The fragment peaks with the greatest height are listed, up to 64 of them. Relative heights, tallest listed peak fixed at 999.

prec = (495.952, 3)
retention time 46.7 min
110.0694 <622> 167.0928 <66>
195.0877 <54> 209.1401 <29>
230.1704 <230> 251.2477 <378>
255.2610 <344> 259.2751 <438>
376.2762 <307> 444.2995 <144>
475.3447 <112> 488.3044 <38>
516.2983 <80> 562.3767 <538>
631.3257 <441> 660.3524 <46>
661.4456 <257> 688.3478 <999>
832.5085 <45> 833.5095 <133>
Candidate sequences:
* [+229.1629]-TGGADGHVSVK[+229.1629] (prob. 99%)
PTMs: a TMT 6/10/11-plex tag on the N-terminus and a TMT 6/10/11-plex tag on K11
Calculated mass: 1484.8353 Da
Intensity explained: 72%
Bonds covered: 7 of 10
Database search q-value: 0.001
Organism: Mytilus galloprovincialis
Observed mass: 1484.834 Da
Order not shown by the fragments: T1-A4
Fragment ions:
110.0694 <622>[immonium H] 167.0928 <66>[internal GH-CO]
195.0877 <54>[internal GH] 209.1401 <29>[none]
230.1704 <230>[whole tag] 251.2477 <378>[none]
255.2610 <344>[none] 259.2751 <438>[none]
376.2762 <307>[y1] 444.2995 <144>[none]
475.3447 <112>[y2] 488.3044 <38>[a4]
516.2983 <80>[b4] 562.3767 <538>[y3]
631.3257 <441>[b5] 660.3524 <46>[a6]
661.4456 <257>[y4] 688.3478 <999>[b6]
832.5085 <45>[none] 833.5095 <133>[none]

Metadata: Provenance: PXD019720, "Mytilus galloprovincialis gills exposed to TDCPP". The sample is from Mytilus galloprovincialis. The sample: run type: fraction series; material: gills; mixed conditions: control, solvent control (acetone) and TDCPP 10 µg/L at 7 and 28 days; extract: high pH reversed-phase peptide fraction; fraction: fraction 6. The digestion used trypsin. The mass spectrometer was LTQ Orbitrap Elite.